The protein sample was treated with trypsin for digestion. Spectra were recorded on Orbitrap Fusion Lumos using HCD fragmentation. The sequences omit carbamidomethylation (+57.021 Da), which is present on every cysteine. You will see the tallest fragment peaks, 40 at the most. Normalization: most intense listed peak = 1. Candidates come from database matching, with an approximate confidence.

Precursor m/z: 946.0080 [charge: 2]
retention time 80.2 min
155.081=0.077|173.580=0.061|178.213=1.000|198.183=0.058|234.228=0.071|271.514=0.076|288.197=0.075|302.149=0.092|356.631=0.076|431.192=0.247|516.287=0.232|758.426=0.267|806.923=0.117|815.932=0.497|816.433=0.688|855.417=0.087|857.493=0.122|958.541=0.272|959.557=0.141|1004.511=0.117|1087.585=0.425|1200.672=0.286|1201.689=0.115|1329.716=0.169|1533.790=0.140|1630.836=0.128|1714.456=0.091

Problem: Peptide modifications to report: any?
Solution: Yes. On the peptide: a diglycine remnant of ubiquitin on K11.

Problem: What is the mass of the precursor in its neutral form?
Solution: 1890.001 Da, found by subtracting 1.00728 from the m/z and multiplying the difference by 2.

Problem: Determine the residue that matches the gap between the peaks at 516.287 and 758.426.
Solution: The match is lysine (K) with a diglycine remnant of ubiquitin: gap 242.139, residue mass 242.138.

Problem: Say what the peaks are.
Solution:
y_4 516.287
y_5 +K(gg) 758.426
y_6 +V 857.493
y_7 +T 958.541
y_8 +E 1087.585
y_9 +I 1200.672
y_10 +E 1329.716
y_12 +GF 1533.790
y_13 +P 1630.836
y_13²⁺ 815.932
y_13-H2O²⁺ 806.923
int. PG 155.081
int. FPG 302.149
int. PGFE 431.192
y_13²⁺+i 816.433

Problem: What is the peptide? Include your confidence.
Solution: {"LFPGFEIETVK(gg)NNLR": "very strong"}

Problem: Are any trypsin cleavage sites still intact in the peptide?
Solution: No missed sites.

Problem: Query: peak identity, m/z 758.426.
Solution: At m/z 758.426 the ion is y_5, which denotes the last 5 residues (KNNLR), charge 1+.

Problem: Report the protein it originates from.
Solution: Asparagine synthetase [glutamine-hydrolyzing] (ASNS, P08243), residues 222 to 236.

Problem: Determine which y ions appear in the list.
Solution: y4, y5, y6, y7, y8, y9, y10, y12 and y13.